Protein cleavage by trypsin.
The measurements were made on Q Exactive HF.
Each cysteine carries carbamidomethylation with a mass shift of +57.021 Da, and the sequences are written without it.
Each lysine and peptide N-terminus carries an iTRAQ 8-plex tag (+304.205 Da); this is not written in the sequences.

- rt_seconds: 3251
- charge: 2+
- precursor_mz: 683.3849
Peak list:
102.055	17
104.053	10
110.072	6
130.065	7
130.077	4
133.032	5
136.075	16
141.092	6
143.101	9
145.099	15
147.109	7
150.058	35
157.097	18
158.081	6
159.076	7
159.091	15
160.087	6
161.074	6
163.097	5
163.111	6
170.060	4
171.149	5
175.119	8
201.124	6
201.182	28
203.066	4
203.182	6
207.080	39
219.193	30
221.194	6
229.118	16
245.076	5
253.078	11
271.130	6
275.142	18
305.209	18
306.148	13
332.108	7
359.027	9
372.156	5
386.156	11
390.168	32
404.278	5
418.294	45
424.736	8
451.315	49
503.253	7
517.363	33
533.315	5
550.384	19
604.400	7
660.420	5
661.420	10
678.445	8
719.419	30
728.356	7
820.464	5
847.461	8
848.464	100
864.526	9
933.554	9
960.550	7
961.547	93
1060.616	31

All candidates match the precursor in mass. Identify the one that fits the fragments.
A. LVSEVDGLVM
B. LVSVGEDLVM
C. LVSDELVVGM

The answer is C. For the b and y ions, the match counts are 4 for A, 4 for B and 10 for C.

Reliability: firm
Annotated peaks:
  848.46 b5
  961.55 b6
  418.29 b1
  207.08 y2
  150.06 y1
  517.36 b2
  1060.62 b7
  719.42 b4
  157.10 int VG
  305.21 intact tag
  102.06 imm E
  306.15 y3
  104.05 imm M
  933.55 a6
  604.40 b3
  332.11 int SDE
  820.46 a5
  245.08 int DE
  203.07 int SD